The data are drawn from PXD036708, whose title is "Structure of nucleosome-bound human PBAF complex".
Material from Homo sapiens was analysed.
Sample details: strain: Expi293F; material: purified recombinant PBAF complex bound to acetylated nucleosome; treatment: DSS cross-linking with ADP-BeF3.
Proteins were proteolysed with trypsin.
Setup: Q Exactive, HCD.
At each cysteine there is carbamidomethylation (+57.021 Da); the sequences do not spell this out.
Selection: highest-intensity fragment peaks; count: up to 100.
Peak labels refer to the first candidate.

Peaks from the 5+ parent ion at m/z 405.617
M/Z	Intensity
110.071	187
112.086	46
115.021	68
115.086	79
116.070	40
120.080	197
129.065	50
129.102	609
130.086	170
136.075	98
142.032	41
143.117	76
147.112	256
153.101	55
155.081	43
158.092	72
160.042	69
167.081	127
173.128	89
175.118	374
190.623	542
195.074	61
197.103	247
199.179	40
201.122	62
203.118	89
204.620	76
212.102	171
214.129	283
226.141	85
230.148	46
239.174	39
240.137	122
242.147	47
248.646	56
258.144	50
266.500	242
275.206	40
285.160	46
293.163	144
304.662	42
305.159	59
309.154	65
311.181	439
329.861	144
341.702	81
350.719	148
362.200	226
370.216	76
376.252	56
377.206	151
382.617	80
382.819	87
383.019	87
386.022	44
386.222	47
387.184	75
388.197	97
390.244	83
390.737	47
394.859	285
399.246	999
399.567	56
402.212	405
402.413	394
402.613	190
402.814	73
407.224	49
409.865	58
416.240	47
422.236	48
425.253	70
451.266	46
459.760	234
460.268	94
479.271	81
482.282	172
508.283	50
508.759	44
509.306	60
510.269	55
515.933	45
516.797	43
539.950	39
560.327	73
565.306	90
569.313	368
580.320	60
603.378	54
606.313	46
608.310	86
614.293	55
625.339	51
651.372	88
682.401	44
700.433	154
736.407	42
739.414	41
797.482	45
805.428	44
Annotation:
R-NH3 immonium: 112.09
y1-H2O: 129.10
y1-NH3: 130.09
y1: 147.11
b2-NH3: 197.10
b4++: 204.62
b2: 214.13
b5++: 240.14
y7+++: 266.50
y2: 275.21
b6++: 304.66
internal-PNP: 309.15
b3: 311.18
y6++: 350.72
y3: 376.25
p-H3PO4^5: 386.02
p-H3PO4^5 isotope: 386.22
y7-H2O++: 390.24
y7-NH3++: 390.74
y7++: 399.25
p-NH3^5: 402.21
p-NH3^5 isotope: 402.41
p-NH3^5 2nd isotope: 402.61
p-NH3^5 3rd isotope: 402.81
b11+++: 409.87
b8-H2O++: 416.24
internal-PPNL: 422.24
b8++: 425.25
b9-H3PO4++: 459.76
b5: 479.27
b10-H3PO4++: 508.28
y13+++: 515.93
b11-H3PO4++: 565.31
a6: 580.32
y5: 603.38
b6: 608.31
b11++: 614.29
y6: 700.43
b7: 736.41
y7: 797.48
Call: GRPPAEKLS[Phospho]PNPPNLTKK (confidence 95%)
Mods: phosphorylation on S9; Molecular formula: C86H147N26O28P; Backbone bonds with an ion: 13 of 17; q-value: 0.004; Protein match: SWI/SNF-related matrix-associated actin-dependent regulator of chromatin subfamily A member 4 (SMARCA4, P51532); Measured neutral mass: 2023.049 Da; Stretches of unproven order: G1-R2, S9-N11, N14-L15